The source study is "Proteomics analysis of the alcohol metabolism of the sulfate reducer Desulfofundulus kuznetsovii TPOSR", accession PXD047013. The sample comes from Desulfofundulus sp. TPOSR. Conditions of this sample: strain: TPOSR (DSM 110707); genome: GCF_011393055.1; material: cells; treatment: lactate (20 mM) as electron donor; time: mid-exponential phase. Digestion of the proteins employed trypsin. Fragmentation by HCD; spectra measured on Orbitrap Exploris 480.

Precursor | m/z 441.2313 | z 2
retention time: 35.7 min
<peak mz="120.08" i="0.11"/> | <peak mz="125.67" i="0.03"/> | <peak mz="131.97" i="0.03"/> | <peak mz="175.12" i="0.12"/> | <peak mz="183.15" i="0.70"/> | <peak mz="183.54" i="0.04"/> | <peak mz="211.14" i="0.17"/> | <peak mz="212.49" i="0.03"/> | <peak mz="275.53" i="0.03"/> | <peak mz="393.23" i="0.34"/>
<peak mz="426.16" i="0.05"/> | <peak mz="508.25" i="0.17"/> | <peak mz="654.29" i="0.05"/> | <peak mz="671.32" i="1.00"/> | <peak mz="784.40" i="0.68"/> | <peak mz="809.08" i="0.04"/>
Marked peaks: 175.12 [y1 +R] | 393.23 [y3 +FA] | 508.25 [y4 +D] | 671.32 [y5 +Y] | 784.40 [y6 +L] | 211.14 [b2 +PL] | 654.29 [y5-NH3] | 183.15 [a2] | 426.16 [int. YDF] | 120.08 [immonium F]
Plausible peptides:
* PLYDFAR | 99%
PTMs: none
Elemental formula: C42H60N10O11
Calculated mass: 880.4443 Da
Precursor error: +4.2 ppm
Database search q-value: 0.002
Precursor neutral mass: 880.448 Da
Cleavage: one end was not made by the enzyme
Order not shown by the fragments: F5-A6